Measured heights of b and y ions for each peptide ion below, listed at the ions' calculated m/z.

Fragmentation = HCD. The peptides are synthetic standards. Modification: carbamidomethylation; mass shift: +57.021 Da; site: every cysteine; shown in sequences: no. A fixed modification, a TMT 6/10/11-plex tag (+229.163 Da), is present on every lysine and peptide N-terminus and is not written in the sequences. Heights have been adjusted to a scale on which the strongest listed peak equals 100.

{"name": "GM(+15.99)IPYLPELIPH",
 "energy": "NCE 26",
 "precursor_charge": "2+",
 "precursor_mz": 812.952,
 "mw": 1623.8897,
 "masses": [156.077, 253.130, 366.214, 479.298, 547.311, 705.393, 807.427, 920.511, 1078.593, 1146.607, 1259.691, 1372.775],
 "heights": [6, 100, 3, 1, 7, 3, 5, 37, 1, 9, 15, 74],
 "ion": ["y1", "y2", "y3", "y4", "b3", "y6", "b5", "b6", "y9", "b8", "b9", "b10"]}

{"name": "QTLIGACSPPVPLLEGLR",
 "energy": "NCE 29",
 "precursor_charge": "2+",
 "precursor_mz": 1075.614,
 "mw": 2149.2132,
 "masses": [175.119, 345.224, 358.229, 459.276, 474.267, 572.361, 587.351, 685.445, 700.435, 742.466, 797.488, 813.503, 896.556, 973.534, 993.609, 1060.566, 1090.662, 1177.694, 1337.725, 1353.740, 1408.762, 1465.783, 1563.877, 1578.867, 1676.961, 1691.951, 1792.999, 1806.003, 1976.109],
 "heights": [22, 36, 45, 41, 7, 89, 8, 100, 3, 31, 50, 37, 2, 33, 12, 67, 80, 32, 34, 38, 18, 100, 5, 34, 4, 13, 22, 6, 5],
 "ion": ["y1", "y3", "b1", "b2", "y4", "b3", "y5", "b4", "y6", "b5", "y7", "b6", "y8", "b7", "y9", "b8", "y10", "y11", "y12", "b11", "y13", "y14", "b13", "y15", "b14", "y16", "y17", "b15", "b17"]}

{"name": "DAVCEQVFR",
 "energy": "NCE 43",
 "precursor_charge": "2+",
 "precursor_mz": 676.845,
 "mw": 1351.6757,
 "masses": [175.119, 322.187, 345.197, 416.234, 421.256, 515.303, 549.314, 675.333, 678.357, 804.376, 838.388, 932.435, 937.456, 1008.493, 1031.503],
 "heights": [100, 20, 75, 64, 10, 81, 24, 33, 7, 34, 9, 25, 6, 34, 4],
 "ion": ["y1", "y2", "b1", "b2", "y3", "b3", "y4", "b4", "y5", "b5", "y6", "b6", "y7", "y8", "b7"]}

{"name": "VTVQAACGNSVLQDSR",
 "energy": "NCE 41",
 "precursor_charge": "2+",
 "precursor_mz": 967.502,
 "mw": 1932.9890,
 "masses": [175.119, 262.151, 329.239, 377.178, 430.286, 505.237, 529.355, 618.321, 657.413, 717.389, 728.450, 799.488, 804.421, 918.464, 959.518, 975.485, 1016.540, 1130.583, 1135.516, 1206.553, 1217.615, 1277.590, 1405.649, 1504.717, 1605.765],
 "heights": [20, 100, 45, 5, 48, 5, 21, 6, 29, 3, 17, 13, 3, 1, 4, 4, 2, 2, 3, 3, 2, 4, 3, 2, 2],
 "ion": ["y1", "y2", "b1", "y3", "b2", "y4", "b3", "y5", "b4", "y6", "b5", "b6", "y7", "y8", "b7", "y9", "b8", "b9", "y10", "y11", "b10", "y12", "y13", "y14", "y15"]}

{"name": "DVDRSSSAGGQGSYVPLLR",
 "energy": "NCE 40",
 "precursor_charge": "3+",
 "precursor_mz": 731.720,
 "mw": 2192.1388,
 "masses": [175.119, 249.674, 288.203, 345.197, 358.200, 401.287, 401.716, 444.266, 445.232, 488.749, 498.340, 524.267, 552.778, 559.292, 581.289, 597.408, 645.318, 673.829, 715.394, 717.345, 760.472, 798.876, 817.934, 847.504, 848.410, 904.525, 924.982, 953.479, 1010.021, 1032.584, 1089.605, 1104.548, 1146.627, 1161.570, 1217.664, 1304.696, 1391.728, 1433.682, 1478.760],
 "heights": [100, 3, 10, 30, 10, 5, 2, 10, 1, 4, 48, 5, 6, 28, 8, 9, 11, 16, 1, 33, 5, 17, 7, 5, 7, 13, 7, 1, 2, 2, 3, 1, 7, 1, 3, 3, 2, 2, 3],
 "ion": ["y1", "y4^2+", "y2", "b1", "b4^2+", "y3", "b5^2+", "b2", "b6^2+", "b7^2+", "y4", "b8^2+", "b9^2+", "b3", "b10^2+", "y5", "b11^2+", "b12^2+", "b4", "b13^2+", "y6", "b14^2+", "y16^2+", "y7", "b15^2+", "y8", "y18^2+", "b17^2+", "b18^2+", "y9", "y10", "b9", "y11", "b10", "y12", "y13", "y14", "b13", "y15"]}

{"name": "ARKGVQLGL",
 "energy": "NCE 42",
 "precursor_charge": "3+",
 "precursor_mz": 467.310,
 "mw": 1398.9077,
 "masses": [132.102, 189.123, 229.158, 301.207, 302.207, 436.298, 457.308, 472.311, 485.832, 549.861, 550.361, 606.403, 634.914, 943.614],
 "heights": [96, 89, 9, 17, 9, 22, 39, 24, 100, 70, 41, 7, 7, 7],
 "ion": ["y1", "y2", "b2^2+", "b1", "y3", "b4^2+", "b2", "y7^2+", "b5^2+", "b6^2+", "y8^2+", "b7^2+", "b8^2+", "y7"]}